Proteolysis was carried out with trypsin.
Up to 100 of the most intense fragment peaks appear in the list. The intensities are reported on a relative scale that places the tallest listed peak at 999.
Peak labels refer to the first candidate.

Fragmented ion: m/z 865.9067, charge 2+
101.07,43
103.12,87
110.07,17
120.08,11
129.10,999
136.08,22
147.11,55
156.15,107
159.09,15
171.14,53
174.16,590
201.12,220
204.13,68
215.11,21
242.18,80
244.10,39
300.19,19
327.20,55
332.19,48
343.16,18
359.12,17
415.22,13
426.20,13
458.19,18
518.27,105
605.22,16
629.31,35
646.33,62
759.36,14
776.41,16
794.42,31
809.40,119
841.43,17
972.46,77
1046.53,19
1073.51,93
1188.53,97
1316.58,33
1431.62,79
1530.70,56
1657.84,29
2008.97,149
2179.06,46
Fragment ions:
- 204.13: y2 +GK
- 332.19: y3 +Q
- 518.27: y4 +W
- 646.33: y5 +Q
- 809.40: y6 +Y
- 972.46: y7 +Y
- 1073.51: y8 +T
- 1188.53: y9 +D
- 1316.58: y10 +Q
- 1431.62: y11 +D
- 201.12: b2 +TV
- 415.22: b4 +VD
- 759.36: b7 +QDT
- 129.10: y1-H2O
- 629.31: y5-NH3
- 343.16: internal VDQ
- 359.12: internal DQD
- 458.19: internal VDQD
- 101.07: imm(Q)
- 136.08: imm(Y)
- 159.09: imm(W)
Matches:
- TVVDQDTYYQWQGK [99%]
Formula: C78H111N19O26
Intensity explained: 59%
Termini: one end was not made by the enzyme
Residues the ladder does not order: T1-V2, G13-K14